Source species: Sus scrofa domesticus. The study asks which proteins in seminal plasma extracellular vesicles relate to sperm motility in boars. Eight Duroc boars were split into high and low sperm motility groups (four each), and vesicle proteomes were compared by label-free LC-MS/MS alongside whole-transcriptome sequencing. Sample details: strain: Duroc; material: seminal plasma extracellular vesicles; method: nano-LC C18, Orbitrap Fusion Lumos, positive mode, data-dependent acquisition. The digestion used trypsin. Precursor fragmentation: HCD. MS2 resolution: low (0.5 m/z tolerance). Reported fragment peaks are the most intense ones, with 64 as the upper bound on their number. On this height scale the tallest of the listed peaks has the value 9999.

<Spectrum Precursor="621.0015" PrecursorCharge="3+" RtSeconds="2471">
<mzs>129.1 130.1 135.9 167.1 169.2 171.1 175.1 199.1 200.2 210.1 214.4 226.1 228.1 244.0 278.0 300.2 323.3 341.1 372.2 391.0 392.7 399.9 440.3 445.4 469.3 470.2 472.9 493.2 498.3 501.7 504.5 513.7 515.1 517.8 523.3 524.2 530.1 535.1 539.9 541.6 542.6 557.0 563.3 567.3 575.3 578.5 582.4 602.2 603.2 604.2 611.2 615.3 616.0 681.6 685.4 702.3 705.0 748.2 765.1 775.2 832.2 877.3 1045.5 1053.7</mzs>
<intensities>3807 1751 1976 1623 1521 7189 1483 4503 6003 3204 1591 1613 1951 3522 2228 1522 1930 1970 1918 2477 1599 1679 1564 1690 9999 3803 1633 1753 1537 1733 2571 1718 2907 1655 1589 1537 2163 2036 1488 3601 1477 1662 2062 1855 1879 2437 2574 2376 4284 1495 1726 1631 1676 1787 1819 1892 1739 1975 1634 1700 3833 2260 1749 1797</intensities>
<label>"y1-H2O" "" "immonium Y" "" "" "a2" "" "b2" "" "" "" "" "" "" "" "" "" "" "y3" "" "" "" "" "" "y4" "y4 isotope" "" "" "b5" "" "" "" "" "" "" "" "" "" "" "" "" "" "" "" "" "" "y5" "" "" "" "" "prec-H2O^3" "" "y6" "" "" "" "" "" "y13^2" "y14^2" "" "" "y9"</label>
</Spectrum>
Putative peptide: VVNQGYFEENVLPPKK, probability 98%
Mods: none
Chemical formula: C86H133N21O25
Monoisotopic mass: 1859.9781 Da
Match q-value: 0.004
Taxon: Sus scrofa
Observed mass: 1859.983 Da